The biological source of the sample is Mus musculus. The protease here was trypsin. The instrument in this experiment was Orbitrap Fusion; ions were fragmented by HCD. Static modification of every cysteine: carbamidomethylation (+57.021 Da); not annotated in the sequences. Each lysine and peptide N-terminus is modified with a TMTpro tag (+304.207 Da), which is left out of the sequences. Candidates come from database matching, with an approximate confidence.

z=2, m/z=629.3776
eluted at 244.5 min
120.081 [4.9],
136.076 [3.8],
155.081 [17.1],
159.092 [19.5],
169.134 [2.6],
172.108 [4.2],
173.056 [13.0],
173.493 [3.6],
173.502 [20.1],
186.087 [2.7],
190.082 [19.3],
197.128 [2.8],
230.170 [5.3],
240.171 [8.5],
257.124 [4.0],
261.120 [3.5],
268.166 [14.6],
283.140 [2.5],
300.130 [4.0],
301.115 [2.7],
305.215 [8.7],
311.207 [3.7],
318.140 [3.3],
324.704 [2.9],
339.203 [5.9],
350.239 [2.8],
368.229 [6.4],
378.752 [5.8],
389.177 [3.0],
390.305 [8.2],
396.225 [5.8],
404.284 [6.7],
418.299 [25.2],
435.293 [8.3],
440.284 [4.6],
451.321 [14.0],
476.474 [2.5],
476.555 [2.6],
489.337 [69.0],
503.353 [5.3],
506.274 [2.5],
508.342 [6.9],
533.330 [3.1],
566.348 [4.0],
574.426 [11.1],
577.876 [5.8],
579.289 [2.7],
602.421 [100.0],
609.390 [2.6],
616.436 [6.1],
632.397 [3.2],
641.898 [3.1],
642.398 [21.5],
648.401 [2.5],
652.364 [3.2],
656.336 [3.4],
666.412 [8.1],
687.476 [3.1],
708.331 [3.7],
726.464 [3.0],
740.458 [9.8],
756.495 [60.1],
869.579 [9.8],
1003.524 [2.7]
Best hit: IAIPGLAGAGN
Reliability: 99%
Could also be: none found
Modifications: only the fixed ones; Elemental formula: C50[13C]7H97N13[15N]2O16; Error: -0.5 ppm; Backbone bonds with an ion: 8 of 10; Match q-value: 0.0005; Protein: Polypyrimidine tract-binding protein 1 (Ptbp1, P17225); Protein positions: 350-360; Precursor neutral mass: 1256.741 Da
Assigned peaks:
155.081 → PG internal
173.056 → y2-NH3
186.087 → GAG internal
190.082 → y2
257.124 → AGAG internal
261.120 → y3
268.166 → IPG internal
300.130 → y4-H2O
301.115 → y4-NH3
305.215 → intact tag
318.140 → y4
339.203 → AIPG internal
389.177 → y5
390.305 → a1
396.225 → PGLAG internal
418.299 → b1
489.337 → b2
574.426 → a3
602.421 → b3
656.336 → y8
756.495 → b5
869.579 → b6